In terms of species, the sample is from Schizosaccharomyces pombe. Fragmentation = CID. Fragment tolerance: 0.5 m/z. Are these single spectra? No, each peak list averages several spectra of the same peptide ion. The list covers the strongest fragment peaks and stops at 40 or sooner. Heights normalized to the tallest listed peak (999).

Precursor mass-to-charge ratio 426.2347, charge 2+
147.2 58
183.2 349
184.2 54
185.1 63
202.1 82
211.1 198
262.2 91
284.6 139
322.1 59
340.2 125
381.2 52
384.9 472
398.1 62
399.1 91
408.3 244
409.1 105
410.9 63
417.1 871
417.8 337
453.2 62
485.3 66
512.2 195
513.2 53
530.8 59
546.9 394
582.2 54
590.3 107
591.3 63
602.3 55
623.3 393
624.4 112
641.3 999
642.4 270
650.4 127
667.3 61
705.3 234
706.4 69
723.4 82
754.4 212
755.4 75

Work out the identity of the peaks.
{"y5": 641.3, "prec-H2O++": 417.1, "a2": 183.2, "y5 isotope": 642.4, "b6": 705.3, "y6": 754.4, "b2": 211.1, "y4": 512.2, "b3": 340.2, "b5": 590.3, "y3": 399.1, "y2": 262.2, "y6 isotope": 755.4, "b6 isotope": 706.4, "b4": 453.2, "b3-H2O": 322.1, "y1": 147.2, "y4 isotope": 513.2, "y3-H2O": 381.2}

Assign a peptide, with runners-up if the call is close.
PIEIHDK (0.99)

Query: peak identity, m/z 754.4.
m/z 754.4, ion y6, the last 6 residues (IEIHDK), charge 1+.

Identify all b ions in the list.
b2, b3, b4, b5 and b6.

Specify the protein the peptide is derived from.
DNA topoisomerase 2 (top2, P08096), residues 171 to 177.

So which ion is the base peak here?
m/z 641.3: y5, the last 5 residues (EIHDK), charge 1+.